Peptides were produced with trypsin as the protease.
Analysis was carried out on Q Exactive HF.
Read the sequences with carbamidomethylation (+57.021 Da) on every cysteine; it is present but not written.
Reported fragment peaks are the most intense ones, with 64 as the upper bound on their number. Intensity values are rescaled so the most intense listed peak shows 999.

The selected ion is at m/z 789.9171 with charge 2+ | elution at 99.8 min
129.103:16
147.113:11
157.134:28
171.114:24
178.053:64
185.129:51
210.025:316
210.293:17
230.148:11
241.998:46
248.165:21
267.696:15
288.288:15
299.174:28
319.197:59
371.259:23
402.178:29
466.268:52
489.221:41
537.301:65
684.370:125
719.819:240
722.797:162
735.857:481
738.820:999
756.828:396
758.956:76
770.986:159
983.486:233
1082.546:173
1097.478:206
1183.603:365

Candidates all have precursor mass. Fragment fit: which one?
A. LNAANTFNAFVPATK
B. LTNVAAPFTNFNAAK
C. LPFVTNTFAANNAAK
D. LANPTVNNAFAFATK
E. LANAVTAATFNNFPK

Option D, LANPTVNNAFAFATK. Matching the b and y ions to the spectrum gives 4 for A, 1 for B, 1 for C, 11 for D and 3 for E.

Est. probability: 0.99
Peak assignments: 129.103 = y1-H2O, 147.113 = y1, 157.134 = a2, 185.129 = b2, 230.148 = y2-H2O, 248.165 = y2, 299.174 = b3, 319.197 = y3, 466.268 = y4, 537.301 = y5, 684.370 = y6, 983.486 = y9, 1082.546 = y10, 1183.603 = y11